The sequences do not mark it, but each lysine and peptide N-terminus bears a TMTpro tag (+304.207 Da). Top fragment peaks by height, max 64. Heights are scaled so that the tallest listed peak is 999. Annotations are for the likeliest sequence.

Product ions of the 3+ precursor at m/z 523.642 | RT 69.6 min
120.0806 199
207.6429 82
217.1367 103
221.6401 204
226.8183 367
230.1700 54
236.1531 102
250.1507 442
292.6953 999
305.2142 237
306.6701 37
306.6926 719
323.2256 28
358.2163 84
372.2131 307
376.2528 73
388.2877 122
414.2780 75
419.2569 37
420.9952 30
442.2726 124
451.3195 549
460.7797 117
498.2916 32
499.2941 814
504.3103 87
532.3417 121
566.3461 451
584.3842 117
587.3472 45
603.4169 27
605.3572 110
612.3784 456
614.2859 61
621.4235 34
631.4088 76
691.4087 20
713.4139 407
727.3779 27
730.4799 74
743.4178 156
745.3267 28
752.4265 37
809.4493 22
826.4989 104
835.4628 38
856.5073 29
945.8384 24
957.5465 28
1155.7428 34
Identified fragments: 451.3195 = y1+; 566.3461 = y2+; 713.4139 = y3+; 826.4989 = y4+; 957.5465 = y5+; 442.2726 = b1+; 221.6401 = b1++; 499.2941 = b2+; 250.1507 = b2++; 612.3784 = b3+; 306.6926 = b3++; 743.4178 = b4+; 372.2131 = b4++; 856.5073 = b5+; 414.2780 = a1+; 584.3842 = a3+; 358.2163 = int. IML; 120.0806 = F immonium; 305.2142 = intact tag
Match: HGIMLFDK 0.99
Modified residues: only the fixed ones
Elemental formula: C60[13C]14H119N13[15N]4O17S
Calculated monoisotopic mass: 1567.9042 Da
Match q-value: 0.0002
From protein: 7-methyl-GTP pyrophosphatase (Bd2448, Q6MKE8)
Location: 156-163
Taxon: Bdellovibrio bacteriovorus
Measured neutral mass: 1567.904 Da

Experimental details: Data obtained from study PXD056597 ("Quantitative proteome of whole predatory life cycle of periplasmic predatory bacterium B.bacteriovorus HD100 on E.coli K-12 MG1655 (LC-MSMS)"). Material from Bdellovibrio bacteriovorus HD100 was analysed. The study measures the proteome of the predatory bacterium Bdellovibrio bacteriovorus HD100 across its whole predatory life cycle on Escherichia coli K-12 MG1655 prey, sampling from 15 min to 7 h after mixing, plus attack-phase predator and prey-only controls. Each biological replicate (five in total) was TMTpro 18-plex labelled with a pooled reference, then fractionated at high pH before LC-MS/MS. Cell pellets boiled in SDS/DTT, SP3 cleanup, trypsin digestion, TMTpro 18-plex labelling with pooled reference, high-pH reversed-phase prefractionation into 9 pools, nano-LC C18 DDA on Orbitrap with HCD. The sample: strain: HD100 and K-12 MG1655; material: cell pellet; genotype: wild type; medium: Ca/HEPES buffer. Enzyme: trypsin. These spectra were measured on Orbitrap Fusion Lumos.